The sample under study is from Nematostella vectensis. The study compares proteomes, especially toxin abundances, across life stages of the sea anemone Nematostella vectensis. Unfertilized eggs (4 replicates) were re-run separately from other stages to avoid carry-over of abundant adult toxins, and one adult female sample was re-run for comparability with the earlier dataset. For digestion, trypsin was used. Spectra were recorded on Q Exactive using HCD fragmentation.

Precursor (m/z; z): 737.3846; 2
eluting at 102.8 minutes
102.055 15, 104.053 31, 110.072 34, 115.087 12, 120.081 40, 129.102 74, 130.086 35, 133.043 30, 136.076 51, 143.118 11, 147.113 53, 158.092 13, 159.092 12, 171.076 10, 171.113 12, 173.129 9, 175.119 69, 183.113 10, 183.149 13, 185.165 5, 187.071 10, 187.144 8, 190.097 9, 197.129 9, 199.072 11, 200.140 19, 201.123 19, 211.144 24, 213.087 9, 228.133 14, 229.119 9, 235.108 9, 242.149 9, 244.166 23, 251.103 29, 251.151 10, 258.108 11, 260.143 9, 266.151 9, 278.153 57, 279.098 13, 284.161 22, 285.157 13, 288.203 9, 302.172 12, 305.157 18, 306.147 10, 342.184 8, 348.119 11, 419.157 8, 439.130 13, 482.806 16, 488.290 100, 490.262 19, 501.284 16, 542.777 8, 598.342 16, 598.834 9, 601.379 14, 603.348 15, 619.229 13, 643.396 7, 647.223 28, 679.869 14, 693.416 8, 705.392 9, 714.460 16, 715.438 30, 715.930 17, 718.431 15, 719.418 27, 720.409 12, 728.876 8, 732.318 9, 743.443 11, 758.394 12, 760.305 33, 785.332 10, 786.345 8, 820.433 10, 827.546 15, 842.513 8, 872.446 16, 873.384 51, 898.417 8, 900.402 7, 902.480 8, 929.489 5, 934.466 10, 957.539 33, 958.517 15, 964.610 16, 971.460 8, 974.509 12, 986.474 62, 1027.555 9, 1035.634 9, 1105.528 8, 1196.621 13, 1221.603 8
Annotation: y4 at 488.29, y1-H2O at 129.10, b8 at 986.47, y2 at 278.15, y1 at 147.11, b7 at 873.38, immonium Y at 136.08, y1-NH3 at 130.09, immonium H at 110.07, b6 at 760.31, immonium M at 104.05, immonium C(cam) at 133.04, a2 at 251.10, b5 at 647.22, IP internal at 211.14, y8 at 964.61, y6 at 714.46, y8²⁺ at 482.81, y10²⁺ at 598.34, y7 at 827.55, y11²⁺ at 679.87, y5 at 601.38, a5 at 619.23, b2 at 279.10, b10 at 1196.62, IP-CO internal at 183.15, b3 at 439.13, HL internal at 251.15, a6 at 732.32, y9 at 1035.63, y2-H2O at 260.14, p-NH3²⁺ at 728.88, PLM internal at 342.18
First choice: DYC(cam)AHLLIPLMK (high, 99%)
Formula: C67H108N16O17S2
Calculated monoisotopic mass: 1472.7520 Da
Share of listed intensity explained: 51%
Bonds covered: 10 of 11
Protein: NADH dehydrogenase [ubiquinone] 1 beta subcomplex subunit 7 (NEMVEDRAFT_v1g232250, A7RTS0)
Protein's organism: Nematostella vectensis